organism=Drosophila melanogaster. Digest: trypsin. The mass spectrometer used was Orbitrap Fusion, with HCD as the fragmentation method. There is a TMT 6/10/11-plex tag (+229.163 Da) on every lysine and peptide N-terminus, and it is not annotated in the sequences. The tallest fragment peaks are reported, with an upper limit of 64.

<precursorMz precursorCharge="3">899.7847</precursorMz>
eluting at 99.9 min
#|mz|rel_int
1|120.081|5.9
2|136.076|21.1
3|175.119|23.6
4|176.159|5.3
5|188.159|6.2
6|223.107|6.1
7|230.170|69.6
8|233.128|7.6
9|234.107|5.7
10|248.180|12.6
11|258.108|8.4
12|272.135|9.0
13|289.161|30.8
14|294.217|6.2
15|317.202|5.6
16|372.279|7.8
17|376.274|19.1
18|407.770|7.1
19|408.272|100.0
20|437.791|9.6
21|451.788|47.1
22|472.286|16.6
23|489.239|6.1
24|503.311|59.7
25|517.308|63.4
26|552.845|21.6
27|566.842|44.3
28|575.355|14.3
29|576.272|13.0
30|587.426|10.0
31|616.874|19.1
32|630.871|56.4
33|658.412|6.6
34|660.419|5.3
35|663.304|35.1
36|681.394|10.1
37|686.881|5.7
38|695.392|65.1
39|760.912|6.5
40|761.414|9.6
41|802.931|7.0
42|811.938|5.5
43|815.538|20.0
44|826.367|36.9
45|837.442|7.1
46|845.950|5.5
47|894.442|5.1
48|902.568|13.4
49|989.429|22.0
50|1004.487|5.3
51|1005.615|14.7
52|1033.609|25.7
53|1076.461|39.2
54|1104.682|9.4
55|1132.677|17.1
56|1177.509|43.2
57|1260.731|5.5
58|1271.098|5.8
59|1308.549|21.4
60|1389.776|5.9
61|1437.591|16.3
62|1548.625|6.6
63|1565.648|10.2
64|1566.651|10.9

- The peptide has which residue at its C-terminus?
  R, that is, arginine.

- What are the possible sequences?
  KLDSMVQEMTSYYSSAENR, 90%

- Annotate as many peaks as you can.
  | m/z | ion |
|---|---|
| 136.076 | immonium Y |
| 175.119 | y1 |
| 230.170 | cleaved tag |
| 258.108 | internal QE |
| 272.135 | y2-NH3 |
| 289.161 | y2 |
| 294.217 | b1++ |
| 408.272 | b3++ |
| 451.788 | b4++ |
| 489.239 | y4 |
| 517.308 | b5++ |
| 566.842 | b6++ |
| 576.272 | y5 |
| 587.426 | b1 |
| 630.871 | b7++ |
| 663.304 | y6 |
| 686.881 | b8-NH3++ |
| 695.392 | b8++ |
| 760.912 | b9++ |
| 761.414 | b9++ iso1 |
| 815.538 | b3 |
| 826.367 | y7 |
| 845.950 | b11-H2O++ |
| 902.568 | b4 |
| 989.429 | y8 |
| 1005.615 | a5 |
| 1033.609 | b5 |
| 1076.461 | y9 |
| 1104.682 | a6 |
| 1132.677 | b6 |
| 1177.509 | y10 |
| 1260.731 | b7 |
| 1308.549 | y11 |
| 1389.776 | b8 |
| 1437.591 | y12 |
| 1548.625 | y13-NH3 |
| 1565.648 | y13 |
| 1566.651 | y13 iso1 |

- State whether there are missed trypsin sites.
  The enzyme failed to cut after K1, giving a count of 1.

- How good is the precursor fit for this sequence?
  m/z calculated: 899.7803. Resulting error: +4.9 ppm.

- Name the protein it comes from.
  Tudor and KH domain-containing protein homolog (papi, Q9VQ91), residues 285 to 303.

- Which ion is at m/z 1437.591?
  m/z 1437.591 is identified as y12, representing the last 12 residues (EMTSYYSSAENR), charge 1+.